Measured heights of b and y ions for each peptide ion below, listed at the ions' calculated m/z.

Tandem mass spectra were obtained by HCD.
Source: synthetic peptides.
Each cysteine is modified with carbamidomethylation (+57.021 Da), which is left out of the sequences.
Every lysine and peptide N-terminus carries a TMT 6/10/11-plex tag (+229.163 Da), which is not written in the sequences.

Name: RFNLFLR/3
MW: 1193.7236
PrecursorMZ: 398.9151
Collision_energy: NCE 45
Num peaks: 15
175.119 100 y1
193.639 18 b1^2+
267.173 4 b2^2+
288.203 42 y2
324.195 32 b3^2+
380.737 2 b4^2+
386.271 5 b1
405.237 2 y6^2+
435.271 30 y3
533.340 4 b2
548.355 9 y4
647.383 9 b3
662.398 7 y5
760.467 2 b4
809.467 5 y6

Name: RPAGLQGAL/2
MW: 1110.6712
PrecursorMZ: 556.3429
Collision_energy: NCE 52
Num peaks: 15
132.102 100 y1
203.139 23 y2
260.160 2 y3
306.195 71 b4^2+
362.737 21 b5^2+
386.271 66 b1
426.766 43 b6^2+
455.277 13 b7^2+
483.324 5 b2
554.361 13 b3
611.383 53 b4
724.467 26 b5
726.414 5 y8
852.525 5 b6
909.547 4 b7

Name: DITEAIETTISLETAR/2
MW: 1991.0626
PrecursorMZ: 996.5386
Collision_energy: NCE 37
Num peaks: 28
175.119 32 y1
246.156 5 y2
345.197 100 b1
347.204 33 y3
458.281 46 b2
476.246 7 y4
559.329 33 b3
589.330 6 y5
676.362 20 y6
688.371 70 b4
759.409 96 b5
789.446 12 y7
872.493 62 b6
890.494 22 y8
991.542 63 y9
1001.535 53 b7
1102.583 29 b8
1120.584 59 y10
1203.631 14 b9
1233.668 47 y11
1304.706 66 y12
1316.715 8 b10
1403.747 7 b11
1433.748 44 y13
1534.796 74 y14
1645.873 5 b13
1647.880 47 y15
1817.958 7 b15

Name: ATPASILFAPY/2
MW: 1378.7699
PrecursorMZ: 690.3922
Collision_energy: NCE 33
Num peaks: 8
279.134 100 y2
350.171 6 y3
402.255 7 b2
657.377 21 b5
770.461 44 b6
883.545 38 b7
1030.613 30 b8
1101.651 26 b9

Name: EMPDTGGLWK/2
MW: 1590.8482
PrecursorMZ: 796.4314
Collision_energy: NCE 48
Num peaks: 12
359.213 100 b1
376.276 22 y1
490.253 19 b2
562.355 11 y2
587.306 1 b3
675.439 1 y3
702.333 9 b4
732.461 1 y4
789.482 2 y5
860.402 1 b6
890.530 1 y6
917.424 3 b7

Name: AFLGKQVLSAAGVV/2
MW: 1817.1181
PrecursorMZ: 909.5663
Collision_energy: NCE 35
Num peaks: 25
118.086 2 y1
217.155 5 y2
274.176 1 y3
301.207 37 b1
345.213 2 y4
448.276 29 b2
561.360 20 b3
601.887 75 b7^2+
618.381 4 b4
658.429 73 b8^2+
701.945 91 b9^2+
737.463 62 b10^2+
772.982 64 b11^2+
801.493 100 b12^2+
851.027 22 b13^2+
975.639 4 b5
1103.698 7 b6
1202.766 6 b7
1257.773 3 y11
1315.850 4 b8
1370.857 2 y12
1402.882 2 b9
1473.919 1 b10
1517.925 2 y13
1544.956 1 b11

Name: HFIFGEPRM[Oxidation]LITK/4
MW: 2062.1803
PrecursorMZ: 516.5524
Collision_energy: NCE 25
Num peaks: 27
239.165 2 y2^2+
257.652 12 b2^2+
314.194 21 b3^2+
367.229 14 b1
376.276 8 y1
387.729 9 b4^2+
416.239 4 b5^2+
454.239 2 b9^3+
477.323 29 y2
479.609 4 y10^3+
480.761 9 b6^2+
491.934 8 b10^3+
514.298 33 b2
517.304 100 y11^3+
529.629 3 b11^3+
552.344 25 y7^2+
563.311 1 b12^3+
590.407 2 y3
616.865 4 y8^2+
627.382 18 b3
645.376 42 y9^2+
680.855 2 b9^2+
718.910 77 y10^2+
737.397 12 b10^2+
775.452 5 y11^2+
793.939 2 b11^2+
960.514 1 b6